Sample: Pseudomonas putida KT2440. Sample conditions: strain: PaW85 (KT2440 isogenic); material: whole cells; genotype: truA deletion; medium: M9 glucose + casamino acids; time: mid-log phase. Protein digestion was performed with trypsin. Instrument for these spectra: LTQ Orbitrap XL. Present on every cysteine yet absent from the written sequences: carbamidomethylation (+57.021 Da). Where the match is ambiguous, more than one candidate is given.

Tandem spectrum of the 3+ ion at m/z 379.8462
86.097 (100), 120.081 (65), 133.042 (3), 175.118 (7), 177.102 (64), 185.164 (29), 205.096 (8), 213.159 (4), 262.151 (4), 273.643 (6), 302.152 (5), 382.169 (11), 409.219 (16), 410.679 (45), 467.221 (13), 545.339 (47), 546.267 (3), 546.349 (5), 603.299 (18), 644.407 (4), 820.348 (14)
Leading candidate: GFIGCGHFSR - 0.50; else GFLGCGHFSR - 0.50
These differ only by I and L, which have the same mass.
Measured neutral mass: 1136.517 Da
Peak labels for the leading candidate: 175.12 (y1), 262.15 (y2), 409.22 (y3), 273.64 (y4^2), 603.30 (y5), 302.15 (y5^2), 382.17 (y6^2), 820.35 (y7), 410.68 (y7^2), 467.22 (y8^2), 205.10 (b2), 177.10 (a2), 86.10 (L/I immonium), 120.08 (F immonium), 133.04 (C(cam) immonium)